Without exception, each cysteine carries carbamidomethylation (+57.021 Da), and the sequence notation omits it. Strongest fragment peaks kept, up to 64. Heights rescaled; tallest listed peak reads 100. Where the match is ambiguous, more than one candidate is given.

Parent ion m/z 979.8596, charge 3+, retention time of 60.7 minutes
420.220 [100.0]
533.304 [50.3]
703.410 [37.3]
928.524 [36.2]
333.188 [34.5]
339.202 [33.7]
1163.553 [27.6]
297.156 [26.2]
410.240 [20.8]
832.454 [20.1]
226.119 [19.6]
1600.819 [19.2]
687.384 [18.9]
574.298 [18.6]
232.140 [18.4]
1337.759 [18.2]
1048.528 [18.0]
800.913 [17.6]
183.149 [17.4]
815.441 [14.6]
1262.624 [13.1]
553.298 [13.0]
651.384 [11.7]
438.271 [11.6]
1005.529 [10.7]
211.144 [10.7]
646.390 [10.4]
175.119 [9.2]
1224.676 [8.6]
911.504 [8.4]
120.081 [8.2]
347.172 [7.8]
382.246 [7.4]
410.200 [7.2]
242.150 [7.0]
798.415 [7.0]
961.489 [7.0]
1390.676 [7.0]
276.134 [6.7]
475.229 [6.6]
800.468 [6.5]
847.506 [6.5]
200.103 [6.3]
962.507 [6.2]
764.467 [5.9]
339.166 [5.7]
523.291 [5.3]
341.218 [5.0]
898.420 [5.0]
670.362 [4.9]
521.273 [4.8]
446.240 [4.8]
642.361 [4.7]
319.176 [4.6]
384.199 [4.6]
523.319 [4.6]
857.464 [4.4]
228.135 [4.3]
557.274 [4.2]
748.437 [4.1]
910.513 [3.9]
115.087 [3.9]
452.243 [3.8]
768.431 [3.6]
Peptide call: GAAFQVLQLPQALPIQVDSEEGLLSTGR (0.99)
Theoretical neutral mass: 2936.5607 Da | Intensity explained: 88% | Bond coverage: 22 of 27 | Source protein: Protocadherin-12 (PCDH12, Q9NPG4) | Organism: Homo sapiens | Order not fixed by the main ion series: G1-A3, P10-A12, P14-I15
Ions assigned:
immonium F: 120.08
y1: 175.12
int. LP-CO: 183.15
b3: 200.10
int. LP: 211.14
int. PQ: 226.12
int. QV: 228.14
y2: 232.14
int. LQ: 242.15
int. FQ: 276.13
int. PQA: 297.16
a4: 319.18
y3: 333.19
int. QLP: 339.20
int. QVL: 341.22
b4: 347.17
int. LPQA: 410.24
y4: 420.22
int. PIQV: 438.27
int. AFQV: 446.24
b5: 475.23
y5: 533.30
int. PIQVD: 553.30
b6-NH3: 557.27
b6: 574.30
y6: 646.39
b7-NH3: 670.36
b7: 687.38
y7: 703.41
b8-NH3: 798.42
y15++: 800.91
b8: 815.44
y8: 832.45
b9-H2O: 910.51
b9-NH3: 911.50
b9: 928.52
y9: 961.49
y19++: 1005.53
y10: 1048.53
y11: 1163.55
b12: 1224.68
y12: 1262.62
b13: 1337.76
y13: 1390.68
y15: 1600.82

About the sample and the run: The specimen is from Homo sapiens. The spectra were recorded with HCD fragmentation.